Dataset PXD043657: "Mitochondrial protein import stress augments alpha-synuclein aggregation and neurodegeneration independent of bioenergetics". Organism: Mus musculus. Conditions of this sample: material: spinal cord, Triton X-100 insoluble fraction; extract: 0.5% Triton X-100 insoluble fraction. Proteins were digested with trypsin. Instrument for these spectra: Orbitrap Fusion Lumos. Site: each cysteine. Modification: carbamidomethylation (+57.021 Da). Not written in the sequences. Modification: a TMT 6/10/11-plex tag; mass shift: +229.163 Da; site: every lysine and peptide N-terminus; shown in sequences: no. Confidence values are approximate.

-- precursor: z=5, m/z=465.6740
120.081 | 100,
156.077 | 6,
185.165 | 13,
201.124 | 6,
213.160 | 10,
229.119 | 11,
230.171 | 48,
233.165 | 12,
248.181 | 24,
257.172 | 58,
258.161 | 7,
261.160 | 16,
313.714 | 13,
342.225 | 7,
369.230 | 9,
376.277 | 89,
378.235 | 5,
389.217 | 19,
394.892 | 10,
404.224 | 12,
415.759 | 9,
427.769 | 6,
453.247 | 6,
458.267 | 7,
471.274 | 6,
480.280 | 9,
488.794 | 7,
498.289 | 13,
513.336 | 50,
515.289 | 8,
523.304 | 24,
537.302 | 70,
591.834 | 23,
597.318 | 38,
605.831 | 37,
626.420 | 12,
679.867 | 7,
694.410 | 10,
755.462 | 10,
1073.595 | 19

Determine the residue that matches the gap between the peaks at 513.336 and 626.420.
The gap is 113.084, which matches leucine or isoleucine (L/I), residue mass 113.084.

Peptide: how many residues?
15 residues long.

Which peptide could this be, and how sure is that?
ERPVFTNHFLVELHK (99%)

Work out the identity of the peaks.
376.277 [y1+]; 513.336 [y2+]; 257.172 [y2++]; 626.420 [y3+]; 313.714 [y3++]; 755.462 [y4+]; 378.235 [y4++]; 427.769 [y5++]; 258.161 [b2++]; 480.280 [b6++]; 1073.595 [b7+]; 537.302 [b7++]; 605.831 [b8++]; 404.224 [b8+++]; 453.247 [b9+++]; 369.230 [y4-H2O++]; 498.289 [b2-NH3+]; 694.410 [b4-NH3+]; 471.274 [b6-H2O++]; 597.318 [b8-NH3++]; 185.165 [internal LV-CO]; 201.124 [internal VE-CO]; 213.160 [internal LV]; 229.119 [internal VE]; 233.165 [internal FL-CO]; 261.160 [internal FL]; 120.081 [F immonium]; 230.171 [whole tag]

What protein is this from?
Neuroendocrine convertase 2 (Pcsk2, P21661), residues 25 to 39.

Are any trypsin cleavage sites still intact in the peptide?
None.

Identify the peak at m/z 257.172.
m/z 257.172 is y2++: the last 2 residues (HK), charge 2+.